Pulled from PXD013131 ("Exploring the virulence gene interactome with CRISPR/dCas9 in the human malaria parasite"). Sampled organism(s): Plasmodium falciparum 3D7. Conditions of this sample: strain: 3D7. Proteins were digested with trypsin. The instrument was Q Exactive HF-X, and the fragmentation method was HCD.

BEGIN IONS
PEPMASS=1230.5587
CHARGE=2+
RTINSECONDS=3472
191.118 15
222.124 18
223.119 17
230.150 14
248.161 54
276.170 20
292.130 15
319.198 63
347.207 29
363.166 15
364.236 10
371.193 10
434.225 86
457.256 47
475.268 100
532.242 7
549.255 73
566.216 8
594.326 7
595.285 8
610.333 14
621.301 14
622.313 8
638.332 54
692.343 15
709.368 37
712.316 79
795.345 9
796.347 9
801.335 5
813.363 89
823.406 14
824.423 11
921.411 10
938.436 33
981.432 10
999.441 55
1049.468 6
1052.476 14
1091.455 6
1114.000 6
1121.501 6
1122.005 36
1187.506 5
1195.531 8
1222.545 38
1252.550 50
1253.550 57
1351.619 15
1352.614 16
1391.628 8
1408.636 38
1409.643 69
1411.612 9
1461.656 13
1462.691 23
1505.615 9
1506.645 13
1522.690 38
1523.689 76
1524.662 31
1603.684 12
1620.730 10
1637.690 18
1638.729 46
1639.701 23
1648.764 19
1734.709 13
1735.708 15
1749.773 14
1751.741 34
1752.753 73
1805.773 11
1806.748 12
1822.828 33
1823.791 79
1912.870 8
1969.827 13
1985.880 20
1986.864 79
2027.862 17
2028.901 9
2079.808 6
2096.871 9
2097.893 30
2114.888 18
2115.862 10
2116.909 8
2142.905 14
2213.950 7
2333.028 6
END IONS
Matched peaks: 248.16 [y2] | 319.20 [y3] | 434.23 [y4] | 549.26 [y5] | 712.32 [y6] | 813.36 [y7] | 999.44 [y8] | 1252.55 [y11] | 1351.62 [y12] | 1408.64 [y13] | 1522.69 [y14] | 1637.69 [y15] | 1751.74 [y16] | 1985.88 [y18] | 1121.50 [y20^2] | 347.21 [b3] | 475.27 [b4] | 638.33 [b5] | 709.37 [b6] | 823.41 [b7] | 938.44 [b8] | 1052.48 [b9] | 1461.66 [b14] | 230.15 [y2-18] | 795.35 [y7-18] | 796.35 [y7-17] | 981.43 [y8-18] | 1391.63 [y13-17] | 1734.71 [y16-17] | 1805.77 [y17-17] | 2096.87 [y19-17] | 457.26 [b4-18] | 621.30 [b5-17] | 692.34 [b6-17] | 921.41 [b8-17] | 191.12 [a2] | 610.33 [a5] | 276.17 [int. FK] | 292.13 [int. QY] | 363.17 [int. QYA] | 1253.55 [y11 M+1] | 1352.61 [y12 M+1] | 1735.71 [y16-17 M+1]
Call: AFKQYANDNGVD(-h2o)GVWTYDDATK, probability 85%
Modifications: dehydration on D12 | Chemical formula: C110H154N28O37 | Precursor mass error: -0.0 ppm | Cleavages seen: 17 of 21 | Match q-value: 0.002 | Taxon: Streptococcus sp. | Neutral mass: 2459.103 Da